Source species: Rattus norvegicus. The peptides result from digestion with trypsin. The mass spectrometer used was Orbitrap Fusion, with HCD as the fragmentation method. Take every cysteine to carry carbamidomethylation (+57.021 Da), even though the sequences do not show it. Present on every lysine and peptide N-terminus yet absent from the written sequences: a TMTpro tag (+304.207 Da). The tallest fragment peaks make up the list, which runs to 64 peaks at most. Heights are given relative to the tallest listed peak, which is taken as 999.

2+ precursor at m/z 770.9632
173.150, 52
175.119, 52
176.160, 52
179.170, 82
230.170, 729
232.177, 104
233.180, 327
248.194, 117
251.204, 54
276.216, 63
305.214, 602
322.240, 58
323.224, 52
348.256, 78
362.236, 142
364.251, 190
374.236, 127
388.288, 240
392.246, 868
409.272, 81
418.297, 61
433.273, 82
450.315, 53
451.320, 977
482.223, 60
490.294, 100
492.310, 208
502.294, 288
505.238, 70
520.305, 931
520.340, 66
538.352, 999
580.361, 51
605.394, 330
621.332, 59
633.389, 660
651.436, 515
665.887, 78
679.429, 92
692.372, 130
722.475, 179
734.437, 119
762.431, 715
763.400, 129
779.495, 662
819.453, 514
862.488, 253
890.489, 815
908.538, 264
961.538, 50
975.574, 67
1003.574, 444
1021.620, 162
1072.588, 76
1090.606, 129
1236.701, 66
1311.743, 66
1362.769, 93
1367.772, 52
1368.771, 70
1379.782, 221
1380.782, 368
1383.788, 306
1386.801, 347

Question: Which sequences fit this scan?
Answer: SQLEGALSK
Match probability: 0.99
Lower-ranked matches: none found

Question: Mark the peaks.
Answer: 305.214 whole tag; 364.251 a1; 392.246 b1; 451.320 y1; 492.310 a2; 502.294 b2-H2O; 520.305 b2; 520.340 y2-H2O; 538.352 y2; 605.394 a3; 633.389 b3; 651.436 y3; 722.475 y4; 734.437 a4; 762.431 b4; 779.495 y5; 819.453 b5; 890.489 b6; 908.538 y6; 975.574 a7; 1003.574 b7; 1021.620 y7; 1072.588 b8-H2O; 1090.606 b8

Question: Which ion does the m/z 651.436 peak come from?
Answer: The identity of the m/z 651.436 peak is y3: the last 3 residues (LSK), charge 1+.

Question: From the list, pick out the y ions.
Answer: y1, y2, y3, y4, y5, y6 and y7.

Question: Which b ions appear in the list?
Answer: b1, b2, b3, b4, b5, b6, b7 and b8.

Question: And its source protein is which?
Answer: Spectrin repeat containing nuclear envelope protein 1 (Syne1, A0ABK0LEP2), residues 3370 to 3378.